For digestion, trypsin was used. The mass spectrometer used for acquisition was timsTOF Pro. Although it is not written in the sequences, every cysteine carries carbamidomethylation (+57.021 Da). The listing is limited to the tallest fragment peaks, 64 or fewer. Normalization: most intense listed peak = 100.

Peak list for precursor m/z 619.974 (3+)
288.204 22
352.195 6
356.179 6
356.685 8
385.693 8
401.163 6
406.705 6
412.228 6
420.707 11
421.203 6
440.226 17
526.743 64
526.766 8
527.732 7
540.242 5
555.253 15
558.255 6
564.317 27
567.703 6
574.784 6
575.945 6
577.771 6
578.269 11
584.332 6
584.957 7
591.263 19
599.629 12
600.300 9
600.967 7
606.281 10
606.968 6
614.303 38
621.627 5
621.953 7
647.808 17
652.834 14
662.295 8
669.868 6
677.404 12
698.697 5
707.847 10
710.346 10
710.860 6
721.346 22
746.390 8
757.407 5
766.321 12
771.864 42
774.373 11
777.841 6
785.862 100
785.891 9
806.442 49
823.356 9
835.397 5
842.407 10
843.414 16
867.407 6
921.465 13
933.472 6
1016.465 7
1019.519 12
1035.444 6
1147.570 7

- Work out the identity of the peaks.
  288.204 = y2; 564.317 = y4; 677.404 = y5; 806.442 = y6; 921.465 = y7; 1147.570 = y9; 774.373 = y12^2; 440.226 = b4; 555.253 = b5; 356.179 = b6^2; 420.707 = b7^2; 526.743 = b9^2; 591.263 = b10^2; 647.808 = b11^2; 721.346 = b12^2; 785.862 = b13^2; 842.407 = b14^2; 1035.444 = b9-NH3; 412.228 = a4; 614.303 = parent-NH3^3

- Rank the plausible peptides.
  PRGEDREPDELFEIR (99%)

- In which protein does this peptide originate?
  Protein arginine N-methyltransferase domain-containing protein (VCS650_LOCUS19144, A0A814MV35, Adineta steineri), residues 2 to 16; number of other genes with the same peptide: 2.

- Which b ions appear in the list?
  b4, b5, b6, b7, b9, b10, b11, b12, b13 and b14.

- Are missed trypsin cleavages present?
  Cleavage did not occur after R2 and R6; the total is 2.